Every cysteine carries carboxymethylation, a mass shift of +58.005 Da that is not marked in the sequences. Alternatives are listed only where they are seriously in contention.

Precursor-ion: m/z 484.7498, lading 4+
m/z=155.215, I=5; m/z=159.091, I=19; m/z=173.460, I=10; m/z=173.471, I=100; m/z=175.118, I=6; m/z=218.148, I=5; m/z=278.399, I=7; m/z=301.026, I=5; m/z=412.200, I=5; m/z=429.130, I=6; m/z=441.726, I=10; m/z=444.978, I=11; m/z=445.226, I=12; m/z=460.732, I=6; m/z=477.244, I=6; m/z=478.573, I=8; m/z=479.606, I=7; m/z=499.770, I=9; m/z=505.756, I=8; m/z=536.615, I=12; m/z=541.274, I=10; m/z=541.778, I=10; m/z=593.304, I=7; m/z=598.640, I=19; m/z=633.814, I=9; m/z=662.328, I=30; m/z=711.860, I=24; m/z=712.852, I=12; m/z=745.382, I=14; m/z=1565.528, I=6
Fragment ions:
- immonium W, 159.091
- y1, 175.118
- y8 2+, 441.726
- y9 2+, 477.244
- y10 2+, 505.756
- y17 3+, 536.615
- y11 2+, 541.274
- y11 2+ isotope, 541.778
- y18 3+, 598.640
- y13 2+, 633.814
- y14 2+, 662.328
- y15 2+, 711.860
- y7, 745.382
Proposed sequence: AAWGKVGGQAGAHGAEALER (prob. 0.99)
Mods: none | Elemental formula: C83H130N28O26 | Mass error: -0.5 ppm | Matched intensity: 44%

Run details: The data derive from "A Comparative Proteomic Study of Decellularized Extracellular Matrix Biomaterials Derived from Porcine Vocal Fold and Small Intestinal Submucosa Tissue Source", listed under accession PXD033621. Sample source (organism): Sus scrofa. Experimental condition: material: vocal fold; treatment: native (not decellularized). Proteolytic enzyme: trypsin. Spectra from Orbitrap Fusion.